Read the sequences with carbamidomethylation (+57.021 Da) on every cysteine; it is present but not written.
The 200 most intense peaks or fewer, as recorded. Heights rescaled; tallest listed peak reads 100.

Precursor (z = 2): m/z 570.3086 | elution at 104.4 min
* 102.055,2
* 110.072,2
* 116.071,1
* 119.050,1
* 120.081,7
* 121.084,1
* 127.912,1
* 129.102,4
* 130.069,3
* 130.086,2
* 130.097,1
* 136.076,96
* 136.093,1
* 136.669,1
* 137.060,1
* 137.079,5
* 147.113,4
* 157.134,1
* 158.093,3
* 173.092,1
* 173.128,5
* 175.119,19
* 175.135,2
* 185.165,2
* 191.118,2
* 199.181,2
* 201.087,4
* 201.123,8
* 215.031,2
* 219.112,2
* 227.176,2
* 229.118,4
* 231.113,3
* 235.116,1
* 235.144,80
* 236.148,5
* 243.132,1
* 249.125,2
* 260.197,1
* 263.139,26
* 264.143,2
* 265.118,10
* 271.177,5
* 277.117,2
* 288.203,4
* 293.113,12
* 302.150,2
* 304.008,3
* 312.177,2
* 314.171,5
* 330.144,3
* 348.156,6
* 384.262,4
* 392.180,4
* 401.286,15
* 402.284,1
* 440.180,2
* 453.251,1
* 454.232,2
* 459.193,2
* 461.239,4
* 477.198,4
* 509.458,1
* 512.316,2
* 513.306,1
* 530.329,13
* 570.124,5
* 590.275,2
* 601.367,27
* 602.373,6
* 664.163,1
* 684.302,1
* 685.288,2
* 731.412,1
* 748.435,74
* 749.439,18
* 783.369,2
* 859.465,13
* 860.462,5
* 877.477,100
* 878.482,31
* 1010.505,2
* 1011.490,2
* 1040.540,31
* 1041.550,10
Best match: VYEFAELIR [99%]
Modified residues: none | Molecular formula: C54H82N12O15 | Calculated monoisotopic mass: 1138.6023 Da | Precursor error: +0.3 ppm | Bond coverage: 8 of 8 | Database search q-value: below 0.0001 | Precursor neutral mass: 1138.603 Da
Peak labels:
imm(E) 102.055
imm(F) 120.081
imm(F) iso1 121.084
imm(Y) 136.076
y1-17 158.093
internal AE-28 173.092
y1 175.119
internal FA-28 191.118
internal LI-28 199.181
internal AE 201.087
internal FA 219.112
internal LI 227.176
a2 235.144
a2 iso1 236.148
internal EL 243.132
internal EF-28 249.125
b2 263.139
b2 iso1 264.143
internal YE-28 265.118
y2-17 271.177
internal EF 277.117
y2 288.203
internal YE 293.113
internal AEL 314.171
internal EFA-18 330.144
internal EFA 348.156
y3-17 384.262
b3 392.180
y3 401.286
internal YEF 440.180
internal FAEL 461.239
internal EFAE 477.198
y4-18 512.316
y4-17 513.306
y4 530.329
y5 601.367
y5 iso1 602.373
y6-17 731.412
y6 748.435
y6 iso1 749.439
y7-18 859.465
y7-18 iso1 860.462
y7 877.477
y7 iso1 878.482
y8 1040.540
y8 iso1 1041.550

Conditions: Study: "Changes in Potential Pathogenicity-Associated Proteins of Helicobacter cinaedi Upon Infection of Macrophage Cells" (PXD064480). Source organism: Helicobacter cinaedi CCUG 18818 = ATCC BAA-847. Cleavage enzyme: trypsin. The measurements were made on Q Exactive HF.